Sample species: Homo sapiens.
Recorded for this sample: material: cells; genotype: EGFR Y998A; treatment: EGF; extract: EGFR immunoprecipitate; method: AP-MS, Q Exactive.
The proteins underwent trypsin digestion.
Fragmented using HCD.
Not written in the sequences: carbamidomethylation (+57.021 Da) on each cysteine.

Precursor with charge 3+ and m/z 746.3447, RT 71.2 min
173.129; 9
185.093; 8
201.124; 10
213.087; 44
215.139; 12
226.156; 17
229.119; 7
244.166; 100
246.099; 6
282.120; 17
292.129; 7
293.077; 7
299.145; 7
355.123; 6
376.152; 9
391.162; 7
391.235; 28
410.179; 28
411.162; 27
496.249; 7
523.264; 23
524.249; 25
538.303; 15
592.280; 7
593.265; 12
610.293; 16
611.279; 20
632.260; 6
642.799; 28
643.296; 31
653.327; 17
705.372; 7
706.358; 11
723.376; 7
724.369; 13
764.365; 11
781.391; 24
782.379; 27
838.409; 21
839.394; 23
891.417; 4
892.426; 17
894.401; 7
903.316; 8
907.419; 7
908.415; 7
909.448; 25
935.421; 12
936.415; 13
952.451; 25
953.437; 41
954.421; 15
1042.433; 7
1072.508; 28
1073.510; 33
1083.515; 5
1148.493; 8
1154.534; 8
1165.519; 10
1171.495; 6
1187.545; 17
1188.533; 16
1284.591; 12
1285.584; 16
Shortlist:
1. GSHQISLDN[+0.9840]PDYQQDFFPK | high, 85%
2. GSHQ[+0.9840]ISLDNPDYQQDFFPK | very low, 15%
The site of the modification is ambiguous.
Error: +2.2 ppm
Explained intensity: 71%
Bonds covered: 15 of 18
From protein: Epidermal growth factor receptor (EGFR, P00533)
Protein's organism: Homo sapiens
Neutral mass: 2236.012 Da
Order not shown by the fragments: G1-H3, P18-K19
Ions assigned (first sequence): 244.166: y2 +PK, 391.235: y3 +F, 538.303: y4 +F, 653.327: y5 +D, 781.391: y6 +Q, 909.448: y7 +Q, 1072.508: y8 +Y, 1187.545: y9 +D, 1284.591: y10 +P, 642.799: y10^2+, 282.120: b3 +GSH, 410.179: b4 +Q, 523.264: b5 +I, 610.293: b6 +S, 723.376: b7 +L, 838.409: b8 +D, 953.437: b9 +N[+0.9840], 1165.519: b11 +PD, 226.156: y2-H2O, 764.365: y6-NH3, 892.426: y7-NH3, 592.280: b6-H2O, 593.265: b6-NH3, 705.372: b7-H2O, 706.358: b7-NH3, 935.421: b9-H2O, 936.415: b9-NH3, 1148.493: b11-NH3, 173.129: int IS-CO, 185.093: int N[+0.9840]P-CO, 201.124: int IS, 213.087: int N[+0.9840]P, 229.119: int LD, 292.129: int YQ, 376.152: int PDY, 391.162: int QDF, 643.296: y10^2+ isotope, 1073.510: y8 isotope, 1285.584: y10 isotope